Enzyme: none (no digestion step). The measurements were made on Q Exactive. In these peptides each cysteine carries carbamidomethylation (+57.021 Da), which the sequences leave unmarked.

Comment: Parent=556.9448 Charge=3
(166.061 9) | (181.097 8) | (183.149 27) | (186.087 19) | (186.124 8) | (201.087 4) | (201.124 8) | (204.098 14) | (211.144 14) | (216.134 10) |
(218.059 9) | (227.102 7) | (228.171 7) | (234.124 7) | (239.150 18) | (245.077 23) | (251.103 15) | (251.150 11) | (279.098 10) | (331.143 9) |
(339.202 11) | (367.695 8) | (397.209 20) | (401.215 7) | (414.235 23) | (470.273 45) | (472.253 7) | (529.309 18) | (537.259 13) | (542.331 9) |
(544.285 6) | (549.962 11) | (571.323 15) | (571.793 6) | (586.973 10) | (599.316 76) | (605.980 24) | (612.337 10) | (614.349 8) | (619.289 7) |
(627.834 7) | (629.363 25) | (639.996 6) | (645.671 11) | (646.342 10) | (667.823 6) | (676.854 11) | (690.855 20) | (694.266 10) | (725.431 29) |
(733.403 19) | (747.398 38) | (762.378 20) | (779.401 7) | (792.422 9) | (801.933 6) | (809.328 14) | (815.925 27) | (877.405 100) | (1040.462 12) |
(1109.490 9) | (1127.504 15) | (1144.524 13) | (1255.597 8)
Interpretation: VRVDEYDYSKPIQG
ID confidence: 99%
Alternatives: -
Molecular formula: C74H113N19O25
Monoisotopic mass: 1667.8155 Da
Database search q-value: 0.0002
Measured neutral mass: 1667.813 Da
Labelled peaks: 183.149 -> int(PI-CO), 186.087 -> y2-H2O, 204.098 -> y2, 211.144 -> int(PI), 216.134 -> int(SK), 239.150 -> b2-NH3, 245.077 -> int(DE), 251.103 -> int(YS), 279.098 -> int(YD), 339.202 -> int(PIQ), 397.209 -> y4-NH3, 414.235 -> y4, 470.273 -> b4, 542.331 -> y5, 571.323 -> a5, 599.316 -> b5, 612.337 -> y6-NH3, 629.363 -> y6, 667.823 -> b11-H2O^2, 762.378 -> b6, 792.422 -> y7, 877.405 -> b7, 1040.462 -> b8, 1109.490 -> b9-H2O, 1127.504 -> b9, 1255.597 -> b10